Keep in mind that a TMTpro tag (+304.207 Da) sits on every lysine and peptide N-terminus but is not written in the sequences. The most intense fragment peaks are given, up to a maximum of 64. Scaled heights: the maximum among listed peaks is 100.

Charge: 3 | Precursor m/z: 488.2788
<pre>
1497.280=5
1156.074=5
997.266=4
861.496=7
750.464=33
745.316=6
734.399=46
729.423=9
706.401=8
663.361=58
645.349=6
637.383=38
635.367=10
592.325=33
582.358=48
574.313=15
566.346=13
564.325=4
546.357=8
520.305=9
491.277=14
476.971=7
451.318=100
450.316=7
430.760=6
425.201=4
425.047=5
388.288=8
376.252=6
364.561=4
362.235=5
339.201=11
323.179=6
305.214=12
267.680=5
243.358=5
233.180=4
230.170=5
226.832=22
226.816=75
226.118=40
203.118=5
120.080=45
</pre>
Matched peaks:
F immonium 120.080
cleaved tag 305.214
b1 362.235
y1 451.318
b2 491.277
a3 564.325
b3-H2O 574.313
y2 582.358
b3 592.325
a4 635.367
b4-H2O 645.349
b4 663.361
a5 706.401
y3 729.423
b5 734.399
Sequence: GETAAFMK - 99%
Elemental formula: C53[13C]14H109N11[15N]4O18S; Theoretical neutral mass: 1461.8147 Da; Share of listed intensity explained: 54%; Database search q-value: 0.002; Residues the ladder does not order: none

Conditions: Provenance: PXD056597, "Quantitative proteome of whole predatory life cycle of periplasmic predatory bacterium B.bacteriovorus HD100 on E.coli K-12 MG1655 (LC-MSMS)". Sample species: Bdellovibrio bacteriovorus HD100. Conditions of this sample: strain: HD100 and K-12 MG1655; material: cell pellet; genotype: wild type; medium: Ca/HEPES buffer. Protease: trypsin. The data come from Orbitrap Fusion Lumos.